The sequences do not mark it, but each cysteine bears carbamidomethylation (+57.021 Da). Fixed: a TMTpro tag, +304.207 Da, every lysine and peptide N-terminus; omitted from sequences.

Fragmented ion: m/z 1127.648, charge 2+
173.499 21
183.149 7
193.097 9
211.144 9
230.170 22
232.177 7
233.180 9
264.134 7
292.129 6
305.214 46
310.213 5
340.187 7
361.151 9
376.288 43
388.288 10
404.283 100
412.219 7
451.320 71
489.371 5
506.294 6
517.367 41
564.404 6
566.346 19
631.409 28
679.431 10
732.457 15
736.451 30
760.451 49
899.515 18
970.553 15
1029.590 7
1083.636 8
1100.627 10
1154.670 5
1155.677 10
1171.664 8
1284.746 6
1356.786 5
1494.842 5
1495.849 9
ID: VINEPTAAALAYGLDK
Est. probability: 0.99
Modified residues: only the fixed ones | Calculated monoisotopic mass: 2253.2866 Da | Matched intensity: 79% | Protein: Stress-70 protein, mitochondrial (Hspa9, P48721) | Species: Rattus norvegicus | Observed mass: 2253.281 Da | Order not fixed by the main ion series: P5-A7
Annotation:
* 292.129 = internal AYG
* 305.214 = tag ion
* 376.288 = a1
* 404.283 = b1
* 412.219 = internal PTAAA
* 451.320 = y1
* 489.371 = a2
* 517.367 = b2
* 566.346 = y2
* 631.409 = b3
* 679.431 = y3
* 732.457 = a4
* 736.451 = y4
* 760.451 = b4
* 899.515 = y5
* 970.553 = y6
* 1029.590 = b7
* 1083.636 = y7
* 1100.627 = b8
* 1154.670 = y8
* 1171.664 = b9
* 1284.746 = b10
* 1494.842 = y12
* 1495.849 = y12 M+1

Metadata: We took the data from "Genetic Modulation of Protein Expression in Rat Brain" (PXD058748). Sample organism: Rattus norvegicus. The sample: material: whole brain. Cleavage enzyme: trypsin. Setup: Orbitrap Fusion, HCD.